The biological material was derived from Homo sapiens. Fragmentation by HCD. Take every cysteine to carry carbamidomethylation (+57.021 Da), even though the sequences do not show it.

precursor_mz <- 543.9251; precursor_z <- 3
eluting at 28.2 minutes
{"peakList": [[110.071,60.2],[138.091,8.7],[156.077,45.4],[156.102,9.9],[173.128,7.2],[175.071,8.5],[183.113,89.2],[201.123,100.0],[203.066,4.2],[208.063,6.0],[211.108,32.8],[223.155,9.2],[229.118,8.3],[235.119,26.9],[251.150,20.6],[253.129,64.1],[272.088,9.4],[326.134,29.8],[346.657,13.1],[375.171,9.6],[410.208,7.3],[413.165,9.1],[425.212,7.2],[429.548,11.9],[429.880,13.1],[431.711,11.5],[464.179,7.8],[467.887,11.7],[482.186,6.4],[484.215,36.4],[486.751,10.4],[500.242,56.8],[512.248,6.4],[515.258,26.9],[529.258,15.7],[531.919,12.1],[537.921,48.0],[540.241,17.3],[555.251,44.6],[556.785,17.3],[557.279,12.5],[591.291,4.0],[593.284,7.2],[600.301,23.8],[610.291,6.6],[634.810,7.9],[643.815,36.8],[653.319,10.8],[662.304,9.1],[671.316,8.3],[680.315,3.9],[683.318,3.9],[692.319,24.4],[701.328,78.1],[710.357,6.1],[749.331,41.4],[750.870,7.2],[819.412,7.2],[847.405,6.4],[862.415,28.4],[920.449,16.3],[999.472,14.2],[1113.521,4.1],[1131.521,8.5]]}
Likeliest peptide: EVN[+0.9840]SSLHLGHAGSSPH (99%)
Formula: C68H104N22O25
Calculated monoisotopic mass: 1628.7543 Da
Explained intensity: 74%
Stretches of unproven order: E1-V2, G12-S14
Fragment matches:
110.071,imm H
156.077,y1
175.071,SS internal
201.123,a2
203.066,N[+0.9840]S internal
211.108,b2-H2O
223.155,LH-CO internal
229.118,b2
235.119,y2-H2O
251.150,LH internal
253.129,y2
326.134,b3-H2O
346.657,y7 2+
375.171,y8 2+
413.165,b4-H2O
425.212,SSLH internal
429.548,y13 3+
429.880,y13 3+ iso1
431.711,y9 2+
467.887,y14 3+
484.215,y5
500.242,y10 2+
529.258,b10-H2O 2+
537.921,p-H2O 3+
555.251,y6
556.785,y11 2+
591.291,y12-H2O 2+
593.284,b12-H2O 2+
600.301,y12 2+
634.810,y13-H2O 2+
643.815,y13 2+
680.315,b14-H2O 2+
701.328,y14 2+
749.331,y8
862.415,y9
920.449,b9-H2O
999.472,y10